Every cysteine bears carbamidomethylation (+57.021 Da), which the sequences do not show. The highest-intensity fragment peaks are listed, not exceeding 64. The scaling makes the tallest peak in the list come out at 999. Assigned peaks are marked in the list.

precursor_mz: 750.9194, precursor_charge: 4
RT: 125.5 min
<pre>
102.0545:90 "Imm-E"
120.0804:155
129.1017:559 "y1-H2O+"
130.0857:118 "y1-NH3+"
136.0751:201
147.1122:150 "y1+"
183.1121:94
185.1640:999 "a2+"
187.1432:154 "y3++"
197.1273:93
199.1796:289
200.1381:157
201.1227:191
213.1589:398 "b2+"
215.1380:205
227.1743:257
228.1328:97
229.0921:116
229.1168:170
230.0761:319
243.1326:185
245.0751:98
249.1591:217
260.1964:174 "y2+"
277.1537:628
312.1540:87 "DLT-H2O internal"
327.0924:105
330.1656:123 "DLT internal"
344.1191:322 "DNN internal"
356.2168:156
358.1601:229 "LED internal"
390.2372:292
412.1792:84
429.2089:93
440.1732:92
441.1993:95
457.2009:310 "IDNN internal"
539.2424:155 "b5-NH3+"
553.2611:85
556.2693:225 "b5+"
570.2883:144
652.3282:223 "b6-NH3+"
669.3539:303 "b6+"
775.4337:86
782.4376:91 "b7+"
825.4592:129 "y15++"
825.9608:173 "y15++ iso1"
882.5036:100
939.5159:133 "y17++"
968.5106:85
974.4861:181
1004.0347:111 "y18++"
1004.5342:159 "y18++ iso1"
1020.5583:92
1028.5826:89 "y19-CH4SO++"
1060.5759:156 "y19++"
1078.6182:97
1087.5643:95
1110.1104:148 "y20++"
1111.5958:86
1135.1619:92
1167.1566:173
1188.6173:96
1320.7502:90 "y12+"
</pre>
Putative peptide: VIDNNIIVLEDLTLDTAKTKEM(ox)AAILK
Assignment confidence: secure
Modified residues: oxidation on M22; Mass error: +0.7 ppm; Intensity explained: 50%; Backbone bonds with an ion: 12 of 26; Protein: Large ribosomal subunit protein uL4 (rplD, P42921); Measured neutral mass: 2999.648 Da; Residues the ladder does not order: V1-I2, D3-N5, D11-L12, T13-D15, T16-A24

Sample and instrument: The sample was sourced from Bacillus subtilis subsp. subtilis str. 168. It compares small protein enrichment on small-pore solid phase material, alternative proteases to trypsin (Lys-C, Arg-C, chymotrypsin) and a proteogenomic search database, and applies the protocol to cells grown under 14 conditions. Conditions of this sample: strain: 168 trp+; material: cells (intracellular proteins); extract: Lys-C digest; method: Q Exactive, HCD. The peptides result from digestion with trypsin. Spectra were acquired by HCD fragmentation.